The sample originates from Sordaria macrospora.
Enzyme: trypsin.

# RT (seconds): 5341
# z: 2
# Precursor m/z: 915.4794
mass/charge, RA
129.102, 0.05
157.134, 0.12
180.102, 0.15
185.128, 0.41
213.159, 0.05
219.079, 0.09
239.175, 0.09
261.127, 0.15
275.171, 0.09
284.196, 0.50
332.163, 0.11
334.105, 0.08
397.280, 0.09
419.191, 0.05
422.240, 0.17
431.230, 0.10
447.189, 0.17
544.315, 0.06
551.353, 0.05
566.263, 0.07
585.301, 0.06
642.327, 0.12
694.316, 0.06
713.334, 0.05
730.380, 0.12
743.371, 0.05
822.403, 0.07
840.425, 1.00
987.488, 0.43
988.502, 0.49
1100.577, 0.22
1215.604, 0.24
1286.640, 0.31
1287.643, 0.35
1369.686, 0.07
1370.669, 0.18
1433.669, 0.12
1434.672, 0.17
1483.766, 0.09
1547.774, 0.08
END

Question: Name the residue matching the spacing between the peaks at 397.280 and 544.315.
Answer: Observed 147.035, residue mass 147.035, matched to methionine (M) with oxidation.

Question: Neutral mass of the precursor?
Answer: Using (m/z − 1.00728) × 2, the mass is 1828.944 Da.

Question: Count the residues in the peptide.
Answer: Residue count: 17.

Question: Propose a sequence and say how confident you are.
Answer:
- ALVLM[+15.9949]ADIFPTGYFGAK 0.99

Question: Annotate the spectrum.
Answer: {"y3": 275.171, "y4": 422.240, "y5": 585.301, "y6": 642.327, "y7": 743.371, "y8": 840.425, "y9": 987.488, "y10": 1100.577, "y11": 1215.604, "y12": 1286.640, "y13": 1433.669, "b2": 185.128, "b3": 284.196, "b4": 397.280, "b5": 544.315, "b7": 730.380, "y1-H2O": 129.102, "y13-CH4SO": 1369.686, "b6-CH4SO": 551.353, "a2": 157.134, "internal LV": 213.159, "internal M[+15.9949]A": 219.079, "internal LM[+15.9949]": 261.127, "internal LM[+15.9949]A": 332.163, "internal M[+15.9949]AD": 334.105, "internal PTGY": 419.191, "internal VLM[+15.9949]A": 431.230, "internal LM[+15.9949]AD": 447.189, "internal PTGYF": 566.263, "y12 13C": 1287.643, "y13 13C": 1434.672}

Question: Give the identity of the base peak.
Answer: For m/z 840.425, the assignment is y8: the last 8 residues (PTGYFGAK), charge 1+.

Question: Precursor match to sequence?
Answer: The theoretical m/z is 915.4789, which gives an error of +0.5 ppm.

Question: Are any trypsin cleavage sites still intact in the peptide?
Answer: Zero missed sites.

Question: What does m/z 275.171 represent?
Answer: The identity of the m/z 275.171 peak is y3: the last 3 residues (GAK), charge 1+.